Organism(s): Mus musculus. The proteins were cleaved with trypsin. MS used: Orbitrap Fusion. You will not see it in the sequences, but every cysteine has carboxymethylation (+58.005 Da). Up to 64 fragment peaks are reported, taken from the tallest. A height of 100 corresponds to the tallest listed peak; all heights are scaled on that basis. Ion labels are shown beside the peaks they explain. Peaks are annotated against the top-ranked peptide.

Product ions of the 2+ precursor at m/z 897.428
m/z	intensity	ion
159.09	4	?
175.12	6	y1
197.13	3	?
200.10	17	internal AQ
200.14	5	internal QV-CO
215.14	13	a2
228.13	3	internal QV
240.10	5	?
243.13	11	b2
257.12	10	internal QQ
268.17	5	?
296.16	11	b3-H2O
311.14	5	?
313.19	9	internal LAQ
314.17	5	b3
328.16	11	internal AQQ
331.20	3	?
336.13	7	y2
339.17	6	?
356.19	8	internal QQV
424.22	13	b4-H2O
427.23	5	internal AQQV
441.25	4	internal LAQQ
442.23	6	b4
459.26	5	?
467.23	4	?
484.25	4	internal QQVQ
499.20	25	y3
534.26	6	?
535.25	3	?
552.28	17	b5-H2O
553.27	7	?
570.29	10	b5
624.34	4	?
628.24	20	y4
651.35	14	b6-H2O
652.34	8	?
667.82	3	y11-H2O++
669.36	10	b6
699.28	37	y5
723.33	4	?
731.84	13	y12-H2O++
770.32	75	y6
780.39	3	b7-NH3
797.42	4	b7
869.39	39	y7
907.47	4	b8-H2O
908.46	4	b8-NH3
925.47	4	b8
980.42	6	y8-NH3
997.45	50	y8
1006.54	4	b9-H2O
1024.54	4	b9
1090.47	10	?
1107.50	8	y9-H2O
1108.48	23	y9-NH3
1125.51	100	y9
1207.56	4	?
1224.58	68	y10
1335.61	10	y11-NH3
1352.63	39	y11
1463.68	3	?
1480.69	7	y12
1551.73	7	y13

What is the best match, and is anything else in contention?
ELAQQVQQVAAEYCR (99%)